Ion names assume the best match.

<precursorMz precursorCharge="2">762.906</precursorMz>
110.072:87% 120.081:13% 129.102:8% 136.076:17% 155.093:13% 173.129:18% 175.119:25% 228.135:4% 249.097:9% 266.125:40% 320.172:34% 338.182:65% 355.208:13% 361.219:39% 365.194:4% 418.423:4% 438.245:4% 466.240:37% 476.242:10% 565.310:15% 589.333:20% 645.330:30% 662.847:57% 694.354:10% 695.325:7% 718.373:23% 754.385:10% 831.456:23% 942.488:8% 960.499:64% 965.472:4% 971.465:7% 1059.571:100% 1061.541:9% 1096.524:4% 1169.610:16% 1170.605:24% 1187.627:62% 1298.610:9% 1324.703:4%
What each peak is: y(1) +R 175.119, y(3) +SV 361.219, y(4) +D 476.242, y(5) +L 589.333, y(6) +E 718.373, y(7) +I 831.456, y(8) +E 960.499, y(9) +V 1059.571, y(10) +Q 1187.627, y(11)(2+) +H 662.847, b(3) +SLH 338.182, b(4) +Q 466.240, b(5) +V 565.310, b(6) +E 694.354, y(8)-H2O 942.488, y(10)-H2O 1169.610, y(10)-NH3 1170.605, b(3)-H2O 320.172, a(2) 173.129, a(4) 438.245, precursor-NH3(2+) 754.385, int QV 228.135, int HQ 266.125, int HQV 365.194, imm. H 110.072
Peptide: SLHQVEIELDSVR - 0.99
Cleavages seen: 10 of 12
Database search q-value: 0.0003
Source protein: Paramyosin, long form (Prm, P35415)
Position in protein: 261-273
Neutral mass: 1523.797 Da
Stretches of unproven order: S1-L2, S11-V12

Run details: Origin (species): Drosophila melanogaster. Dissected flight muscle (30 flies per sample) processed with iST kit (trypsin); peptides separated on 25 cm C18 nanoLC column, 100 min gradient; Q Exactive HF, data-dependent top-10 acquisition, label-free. Experimental condition: material: flight muscle. Proteolysis was carried out with trypsin. The peptide ions were fragmented by HCD; the mass spectrometer was Q Exactive HF.